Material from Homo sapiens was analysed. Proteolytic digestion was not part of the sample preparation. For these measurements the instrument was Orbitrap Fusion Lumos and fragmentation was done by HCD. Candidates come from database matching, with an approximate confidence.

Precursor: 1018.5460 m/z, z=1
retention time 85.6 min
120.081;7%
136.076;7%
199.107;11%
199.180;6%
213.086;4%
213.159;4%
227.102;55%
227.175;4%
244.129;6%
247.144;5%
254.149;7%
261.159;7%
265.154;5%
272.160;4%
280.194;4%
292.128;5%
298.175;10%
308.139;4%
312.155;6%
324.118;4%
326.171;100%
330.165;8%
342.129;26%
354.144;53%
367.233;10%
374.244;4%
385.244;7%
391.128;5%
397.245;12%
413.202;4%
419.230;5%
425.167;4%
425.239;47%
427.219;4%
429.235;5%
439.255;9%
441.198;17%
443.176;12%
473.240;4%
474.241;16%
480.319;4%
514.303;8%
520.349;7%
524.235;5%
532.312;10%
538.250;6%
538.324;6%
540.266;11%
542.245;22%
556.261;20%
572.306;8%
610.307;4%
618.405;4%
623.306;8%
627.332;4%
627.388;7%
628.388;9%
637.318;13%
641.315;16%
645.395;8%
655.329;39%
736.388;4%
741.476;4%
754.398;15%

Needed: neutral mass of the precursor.
1017.539 Da, calculated as (m/z − 1.00728) × 1.

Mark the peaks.
  265.154 y2 +FV
  330.165 b3 +ITD
  427.219 b4 +P
  556.261 b5 +E
  655.329 b6 +V
  754.398 b7 +V
  247.144 y2-H2O
  538.250 b5-H2O
  637.318 b6-H2O
  736.388 b7-H2O
  627.332 a6
  120.081 imm(F)

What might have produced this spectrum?
  ITDPEVVFV, probability 99%

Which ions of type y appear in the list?
y2.

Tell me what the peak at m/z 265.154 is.
That's y2 at m/z 265.154, in other words the last 2 residues (FV), charge 1+.

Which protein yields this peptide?
Intermembrane lipid transfer protein VPS13C (VPS13C, Q709C8), residues 2109 to 2117.